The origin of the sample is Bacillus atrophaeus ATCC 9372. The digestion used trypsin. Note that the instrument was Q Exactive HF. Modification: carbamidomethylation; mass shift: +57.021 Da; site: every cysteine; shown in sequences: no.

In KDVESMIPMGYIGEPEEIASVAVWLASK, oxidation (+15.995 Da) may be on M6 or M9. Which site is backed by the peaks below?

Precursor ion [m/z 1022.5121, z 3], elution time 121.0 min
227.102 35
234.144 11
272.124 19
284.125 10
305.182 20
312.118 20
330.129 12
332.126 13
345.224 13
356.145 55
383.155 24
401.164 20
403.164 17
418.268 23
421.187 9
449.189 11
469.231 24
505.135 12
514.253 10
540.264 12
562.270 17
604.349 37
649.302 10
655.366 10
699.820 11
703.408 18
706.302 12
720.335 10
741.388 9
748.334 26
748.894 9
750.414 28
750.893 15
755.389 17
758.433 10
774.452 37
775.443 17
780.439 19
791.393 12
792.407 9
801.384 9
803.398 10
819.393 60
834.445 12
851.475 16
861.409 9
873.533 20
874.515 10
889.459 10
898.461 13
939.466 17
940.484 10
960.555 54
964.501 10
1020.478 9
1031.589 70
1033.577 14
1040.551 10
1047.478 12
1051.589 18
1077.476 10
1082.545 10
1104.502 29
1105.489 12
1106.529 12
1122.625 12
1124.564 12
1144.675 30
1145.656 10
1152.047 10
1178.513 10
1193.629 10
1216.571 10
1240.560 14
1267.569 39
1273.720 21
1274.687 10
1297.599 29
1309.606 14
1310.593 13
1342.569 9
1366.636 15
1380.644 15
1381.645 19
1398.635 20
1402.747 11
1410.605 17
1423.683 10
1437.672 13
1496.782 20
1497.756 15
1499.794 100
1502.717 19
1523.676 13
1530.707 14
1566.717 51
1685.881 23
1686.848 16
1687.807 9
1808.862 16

Compatible with b6 at 706.302 and b7 at 819.393: M6. Not compatible: M9. The peptide is KDVESM[Oxidation]IPMGYIGEPEEIASVAVWLASK, with the modification on M6.

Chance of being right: 0.99
Fragment matches: y2 +SK at 234.144 | y3 +A at 305.182 | y4 +L at 418.268 | y5 +W at 604.349 | y6 +V at 703.408 | y7 +A at 774.452 | y8 +V at 873.533 | y9 +S at 960.555 | y10 +A at 1031.589 | y11 +I at 1144.675 | y12 +E at 1273.720 | y13 +E at 1402.747 | y14 +P at 1499.794 | y14 2+ at 750.414 | y16 +GE at 1685.881 | b6 at 706.302 | b7 +I at 819.393 | b9 +PM at 1047.478 | b10 +G at 1104.502 | b11 +Y at 1267.569 | b12 +I at 1380.644 | b13 +G at 1437.672 | b14 +E at 1566.717 | y16-H2O 2+ at 834.445 | b2-NH3 at 227.102 | b7-CH4SO at 755.389 | b7-H2O at 801.384 | b14-CH4SO at 1502.717 | a7 at 791.393 | int GEP at 284.125 | int EPE at 356.145 | int PMGY at 449.189 | int PEEI at 469.231 | int PEEIA at 540.264 | int PMGYI at 562.270 | b12 iso1 at 1381.645